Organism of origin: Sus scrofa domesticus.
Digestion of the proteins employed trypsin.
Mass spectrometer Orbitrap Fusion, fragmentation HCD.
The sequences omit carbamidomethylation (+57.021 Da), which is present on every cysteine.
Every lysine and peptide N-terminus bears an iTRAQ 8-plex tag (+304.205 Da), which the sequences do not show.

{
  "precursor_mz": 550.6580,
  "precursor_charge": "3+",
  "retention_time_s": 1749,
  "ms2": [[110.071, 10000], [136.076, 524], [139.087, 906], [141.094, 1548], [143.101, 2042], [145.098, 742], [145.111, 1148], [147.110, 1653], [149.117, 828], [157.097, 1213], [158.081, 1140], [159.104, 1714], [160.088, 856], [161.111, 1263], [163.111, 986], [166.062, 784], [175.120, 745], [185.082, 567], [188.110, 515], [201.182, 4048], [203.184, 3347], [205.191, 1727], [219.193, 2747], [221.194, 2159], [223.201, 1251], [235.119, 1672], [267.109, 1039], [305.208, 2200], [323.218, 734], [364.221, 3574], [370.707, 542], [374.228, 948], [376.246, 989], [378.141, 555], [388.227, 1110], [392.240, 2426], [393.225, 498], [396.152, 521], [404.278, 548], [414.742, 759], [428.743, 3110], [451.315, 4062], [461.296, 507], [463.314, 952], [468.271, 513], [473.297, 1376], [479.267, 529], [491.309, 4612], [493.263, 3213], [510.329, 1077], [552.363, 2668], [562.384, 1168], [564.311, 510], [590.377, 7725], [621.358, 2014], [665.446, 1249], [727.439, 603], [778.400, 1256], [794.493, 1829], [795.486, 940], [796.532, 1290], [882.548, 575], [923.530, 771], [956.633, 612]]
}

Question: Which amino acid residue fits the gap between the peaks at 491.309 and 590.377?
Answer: The gap equals 99.068 and corresponds to valine (V), which has a residue mass of 99.068.

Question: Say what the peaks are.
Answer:
ion	m/z
y1	451.315
y2	552.363
y3	665.446
y4	794.493
y5	923.530
b1	392.240
b2	491.309
b3	590.377
b4	727.439
b4^2	364.221
b5^2	428.743
b6^2	493.263
y8-NH3^2	621.358
b2-H2O	473.297
a2	463.314
a3	562.384
internal HE	267.109
internal HEE-H2O	378.141
internal HEE	396.152
imm. H	110.071
intact tag	305.208

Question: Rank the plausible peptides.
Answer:
1) SVVHEEITK (99%)